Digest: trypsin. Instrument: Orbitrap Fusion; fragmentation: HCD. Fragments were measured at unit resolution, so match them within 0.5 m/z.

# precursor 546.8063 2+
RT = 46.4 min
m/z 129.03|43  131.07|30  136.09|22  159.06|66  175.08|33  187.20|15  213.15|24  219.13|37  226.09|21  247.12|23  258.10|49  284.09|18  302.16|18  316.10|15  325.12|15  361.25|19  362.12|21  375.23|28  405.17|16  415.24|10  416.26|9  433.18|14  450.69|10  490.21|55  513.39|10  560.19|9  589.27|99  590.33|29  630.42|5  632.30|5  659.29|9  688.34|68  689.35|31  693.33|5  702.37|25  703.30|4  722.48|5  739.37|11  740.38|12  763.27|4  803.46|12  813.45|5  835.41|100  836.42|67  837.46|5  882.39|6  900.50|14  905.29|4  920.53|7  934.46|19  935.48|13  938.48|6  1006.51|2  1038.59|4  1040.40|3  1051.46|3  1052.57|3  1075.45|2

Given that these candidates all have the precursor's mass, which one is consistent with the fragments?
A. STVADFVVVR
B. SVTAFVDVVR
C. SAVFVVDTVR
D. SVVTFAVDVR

C fits best.

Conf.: 0.99
Peak identities:
835.41  y7
589.27  y5
688.34  y6
836.42  y7 isotope
159.06  b2
490.21  y4
258.10  b3
175.08  y1
689.35  y6 isotope
131.07  a2
590.33  y5 isotope
375.23  y3
934.46  y8
405.17  b4
900.50  b9-H2O
935.48  y8 isotope